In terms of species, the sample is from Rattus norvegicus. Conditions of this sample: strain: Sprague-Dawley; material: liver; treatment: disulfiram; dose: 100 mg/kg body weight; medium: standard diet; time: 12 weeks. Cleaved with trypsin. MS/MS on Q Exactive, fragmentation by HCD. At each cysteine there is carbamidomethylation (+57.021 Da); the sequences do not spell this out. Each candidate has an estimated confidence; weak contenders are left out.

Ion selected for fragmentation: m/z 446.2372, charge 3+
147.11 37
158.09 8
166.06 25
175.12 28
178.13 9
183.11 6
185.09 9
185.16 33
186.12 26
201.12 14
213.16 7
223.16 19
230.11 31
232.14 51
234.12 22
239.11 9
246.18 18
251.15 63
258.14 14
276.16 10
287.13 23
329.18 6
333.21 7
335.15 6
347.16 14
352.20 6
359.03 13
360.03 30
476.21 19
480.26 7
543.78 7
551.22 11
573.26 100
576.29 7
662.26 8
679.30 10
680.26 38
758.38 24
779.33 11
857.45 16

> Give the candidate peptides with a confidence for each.
LHTQVGKPEDGR, probability 0.99

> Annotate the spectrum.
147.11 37 ?
158.09 8 y1-NH3
166.06 25 ?
175.12 28 y1
178.13 9 ?
183.11 6 ?
185.09 9 ?
185.16 33 ?
186.12 26 internal-GK
201.12 14 ?
213.16 7 ?
223.16 19 a2
230.11 31 internal-TQ
232.14 51 y2
234.12 22 ?
239.11 9 internal-HT
246.18 18 ?
251.15 63 b2
258.14 14 ?
276.16 10 ?
287.13 23 y5^2
329.18 6 internal-TQV
333.21 7 ?
335.15 6 ?
347.16 14 ?
352.20 6 b3
359.03 13 ?
360.03 30 ?
476.21 19 y4
480.26 7 b4
543.78 7 y10^2
551.22 11 ?
573.26 100 y5
576.29 7 ?
662.26 8 ?
679.30 10 ?
680.26 38 ?
758.38 24 y7
779.33 11 ?
857.45 16 y8

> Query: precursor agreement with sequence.
Error in ppm: +0.2 (calculated m/z 446.2371).

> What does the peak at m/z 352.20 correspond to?
The m/z 352.20 peak is b3, meaning the first 3 residues (LHT), charge 1+.